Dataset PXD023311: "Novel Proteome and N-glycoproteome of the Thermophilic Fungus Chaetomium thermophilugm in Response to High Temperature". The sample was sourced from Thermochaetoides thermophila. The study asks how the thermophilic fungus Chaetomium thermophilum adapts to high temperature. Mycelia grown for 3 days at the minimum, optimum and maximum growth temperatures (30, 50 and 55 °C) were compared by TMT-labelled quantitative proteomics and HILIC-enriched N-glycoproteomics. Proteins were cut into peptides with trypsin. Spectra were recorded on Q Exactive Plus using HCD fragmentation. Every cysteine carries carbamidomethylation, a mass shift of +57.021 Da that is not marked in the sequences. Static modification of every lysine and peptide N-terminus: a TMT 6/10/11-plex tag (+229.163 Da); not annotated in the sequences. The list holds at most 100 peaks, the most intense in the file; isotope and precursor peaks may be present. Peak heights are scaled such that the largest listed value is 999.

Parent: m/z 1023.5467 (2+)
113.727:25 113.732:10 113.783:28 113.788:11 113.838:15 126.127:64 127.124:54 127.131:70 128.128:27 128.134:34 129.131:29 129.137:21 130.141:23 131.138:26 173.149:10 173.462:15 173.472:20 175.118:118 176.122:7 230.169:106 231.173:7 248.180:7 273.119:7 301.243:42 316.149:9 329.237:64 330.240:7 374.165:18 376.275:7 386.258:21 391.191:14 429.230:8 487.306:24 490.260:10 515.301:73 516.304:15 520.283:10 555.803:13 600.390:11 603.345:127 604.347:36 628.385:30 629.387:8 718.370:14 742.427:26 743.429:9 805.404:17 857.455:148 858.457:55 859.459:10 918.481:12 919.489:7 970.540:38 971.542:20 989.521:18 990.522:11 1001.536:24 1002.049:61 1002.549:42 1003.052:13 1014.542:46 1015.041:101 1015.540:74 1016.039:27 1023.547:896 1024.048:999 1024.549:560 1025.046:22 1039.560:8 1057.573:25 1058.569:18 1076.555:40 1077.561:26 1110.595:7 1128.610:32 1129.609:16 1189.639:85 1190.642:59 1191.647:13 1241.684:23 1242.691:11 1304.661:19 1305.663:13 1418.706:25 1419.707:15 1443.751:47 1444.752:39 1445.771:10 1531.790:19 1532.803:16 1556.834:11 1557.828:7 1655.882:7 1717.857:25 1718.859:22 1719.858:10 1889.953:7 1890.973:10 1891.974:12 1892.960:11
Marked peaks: y1 at 175.118, y3 at 391.191, y4 at 490.260, y5 at 603.345, y6 at 718.370, y7 at 805.404, y8 at 918.481, y9 at 989.521, y10 at 1076.555, y11 at 1189.639, y12 at 1304.661, y13 at 1418.706, y14 at 1531.790, y16 at 1717.857, b1 at 329.237, b2 at 386.258, b3 at 515.301, b4 at 628.385, b5 at 742.427, b6 at 857.455, b7 at 970.540, b8 at 1057.573, b9 at 1128.610, b10 at 1241.684, b12 at 1443.751, b13 at 1556.834, y2-NH3 at 273.119, y3-NH3 at 374.165, b8-H2O at 1039.560, b9-H2O at 1110.595, a1 at 301.243, a3 at 487.306, a4 at 600.390, p-H2O^2+ at 1014.542, p-NH3^2+ at 1015.041, p^2+ at 1023.547, internal-DIS at 316.149, internal-LSDL at 429.230, intact tag at 230.169, reporter at 126.127, reporter at 127.124, reporter at 127.131, reporter at 128.128, reporter at 128.134, reporter at 129.131, reporter at 129.137, reporter at 130.141, reporter at 131.138, y1 13C at 176.122, intact tag 13C at 231.173, b1 13C at 330.240, b3 13C at 516.304, y5 13C at 604.347, b4 13C at 629.387, b5 13C at 743.429, b6 13C at 858.457, b6 13C2 at 859.459, y8 13C at 919.489, b7 13C at 971.542, y9 13C at 990.522, p-NH3^2+ 13C at 1015.540, p-NH3^2+ 13C2 at 1016.039, p^2+ 13C at 1024.048, p^2+ 13C2 at 1024.549, p^2+ 13C3 at 1025.046, b8 13C at 1058.569, y10 13C at 1077.561, b9 13C at 1129.609, y11 13C at 1190.642, y11 13C2 at 1191.647, b10 13C at 1242.691, y12 13C at 1305.663, y13 13C at 1419.707, b12 13C at 1444.752, y14 13C at 1532.803, b13 13C at 1557.828, y16 13C at 1718.859, y16 13C2 at 1719.858
Best candidate: VGELNDISALSDLVTDR 99%
Molecular formula: C84[13C]4H149N22[15N]O32; Calculated monoisotopic mass: 2045.0844 Da; Precursor mass error: -2.7 ppm; Backbone bonds with an ion: 15 of 16; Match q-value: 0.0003; From protein: acetylornithine transaminase (CTHT_0015760, G0S227); Organism: Chaetomium thermophilum